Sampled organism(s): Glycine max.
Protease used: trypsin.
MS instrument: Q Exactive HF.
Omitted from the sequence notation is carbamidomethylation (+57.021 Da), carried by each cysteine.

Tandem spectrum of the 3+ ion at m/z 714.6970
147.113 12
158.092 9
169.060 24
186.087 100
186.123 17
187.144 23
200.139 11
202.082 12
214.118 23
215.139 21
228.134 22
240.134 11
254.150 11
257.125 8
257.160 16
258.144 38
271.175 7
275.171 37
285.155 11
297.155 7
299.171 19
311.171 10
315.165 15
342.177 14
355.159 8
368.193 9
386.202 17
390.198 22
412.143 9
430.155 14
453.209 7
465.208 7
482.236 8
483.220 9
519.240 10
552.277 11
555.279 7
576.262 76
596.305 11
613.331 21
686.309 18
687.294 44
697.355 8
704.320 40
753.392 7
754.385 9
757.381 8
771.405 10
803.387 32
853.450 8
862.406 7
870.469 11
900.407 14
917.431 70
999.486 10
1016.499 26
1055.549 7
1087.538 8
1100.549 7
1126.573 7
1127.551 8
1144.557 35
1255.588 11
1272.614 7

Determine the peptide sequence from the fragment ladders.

The precursor's neutral mass is 2141.069 Da, given m/z 714.6970 and charge 3+.

y series from the C-terminal end, starting value H2O + H+ (19.018):
y1 147.113: +128.095 = K
y2 275.171: +128.058 = Q
y3 390.198: +115.027 = D
y4 519.240: +129.042 = E
y5 576.262: +57.022 = G
y6 704.320: +128.058 = Q
y7 803.387: +99.067 = V
y8 917.431: +114.044 = N
y9 1016.499: +99.068 = V
y10 1087.538: +71.039 = A
y11 1144.557: +57.019 = G
y12 1272.614: +128.057 = Q
From the last y ion to the whole peptide (MH+): 869.46 = a gap, left open

We read the b series from the N-terminus, starting from a proton (1.007):
b2 186.087: +185.080 = a gap that fits A + N, or G + Q (order open)
b3 299.171: +113.084 = L/I
b4 386.202: +87.031 = S
b6 613.331: +227.129 = a gap that fits A + R, or L/I + N, or Q + V (order open)
b8 771.405: +158.074 = a gap that fits A + S, or G + T (order open)
b9 870.469: +99.064 = V
b11 1055.549: +185.080 = a gap that fits A + N, or G + Q (order open)
b12 1126.573: +71.024 = A

Together the steps give [185.080 Da]LS[227.129 Da][158.074 Da]VQGAVNVQGEDQK, with each open stretch written as its mass. L is written for L/I.

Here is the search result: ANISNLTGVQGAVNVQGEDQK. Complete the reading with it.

Gap 185.080 -> AN (185.080)
Gap 227.129 -> NL (227.127)
Gap 158.074 -> TG (158.069)
Whole peptide: calculated 2141.071 Da, measured 2141.069.

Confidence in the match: firm, 99%
Identified fragments: y1 (147.113) | y2 (275.171) | y3 (390.198) | y4 (519.240) | y5 (576.262) | y6 (704.320) | y7 (803.387) | y8 (917.431) | y9 (1016.499) | y10 (1087.538) | y11 (1144.557) | y12 (1272.614) | b2 (186.087) | b3 (299.171) | b4 (386.202) | b6 (613.331) | b8 (771.405) | b9 (870.469) | b11 (1055.549) | b12 (1126.573) | y2-18 (257.160) | y2-17 (258.144) | y6-18 (686.309) | y6-17 (687.294) | y8-17 (900.407) | y12-17 (1255.588) | b2-17 (169.060) | b4-18 (368.193) | b5-18 (482.236) | b5-17 (483.220) | b6-17 (596.305) | b7-17 (697.355) | b8-18 (753.392) | a2 (158.092) | a3 (271.175) | int. VN-28 (186.123) | int. LT-28 (187.144) | int. NI-28 (200.139) | int. SN (202.082) | int. VN (214.118) | int. LT (215.139) | int. NI (228.134) | int. QGA (257.125) | int. GVQ (285.155) | int. NIS-18 (297.155) | int. NIS (315.165) | int. NVQ (342.177) | int. QGED (430.155)